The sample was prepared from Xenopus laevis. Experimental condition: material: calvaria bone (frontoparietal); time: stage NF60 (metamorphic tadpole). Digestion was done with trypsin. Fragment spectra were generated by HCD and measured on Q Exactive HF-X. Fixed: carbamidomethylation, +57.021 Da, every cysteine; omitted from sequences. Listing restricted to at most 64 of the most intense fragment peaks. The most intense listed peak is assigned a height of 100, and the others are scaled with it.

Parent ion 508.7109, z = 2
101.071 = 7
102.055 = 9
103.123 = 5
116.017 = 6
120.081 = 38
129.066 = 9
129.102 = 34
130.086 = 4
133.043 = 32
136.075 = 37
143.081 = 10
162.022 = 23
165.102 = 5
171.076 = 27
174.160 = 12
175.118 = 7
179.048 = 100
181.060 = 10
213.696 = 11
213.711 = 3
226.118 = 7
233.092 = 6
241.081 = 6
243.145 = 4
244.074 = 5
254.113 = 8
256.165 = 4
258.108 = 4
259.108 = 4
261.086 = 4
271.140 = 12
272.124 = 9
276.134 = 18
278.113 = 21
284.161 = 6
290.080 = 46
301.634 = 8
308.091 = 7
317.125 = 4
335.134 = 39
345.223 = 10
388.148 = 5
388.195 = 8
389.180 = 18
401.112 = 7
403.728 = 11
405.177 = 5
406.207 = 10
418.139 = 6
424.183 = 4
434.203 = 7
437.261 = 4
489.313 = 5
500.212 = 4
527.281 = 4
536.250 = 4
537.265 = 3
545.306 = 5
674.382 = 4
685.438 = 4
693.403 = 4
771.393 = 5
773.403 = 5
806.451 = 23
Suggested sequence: YNGVFQEC
Estimated confidence: 98%
Molecular formula: C44H61N11O15S
Theoretical neutral mass: 1015.4069 Da
Matched intensity: 49%
Bonds covered: 5 of 7
Protein: Albumin (ALB, P02769)
Residues: 184-191
Peptide ends: one end was not made by the enzyme
Stretches of unproven order: Y1-N2, F5-Q6
Peak assignments: 101.07 -> Q immonium, 102.06 -> E immonium, 120.08 -> F immonium, 133.04 -> C(cam) immonium, 136.08 -> Y immonium, 179.05 -> y1, 261.09 -> b2-NH3, 271.14 -> internal NGV, 278.11 -> b2, 290.08 -> y2-H2O, 308.09 -> y2, 317.13 -> b3-H2O, 335.13 -> b3, 405.18 -> internal FQE, 406.21 -> a4, 418.14 -> y3-H2O, 434.20 -> b4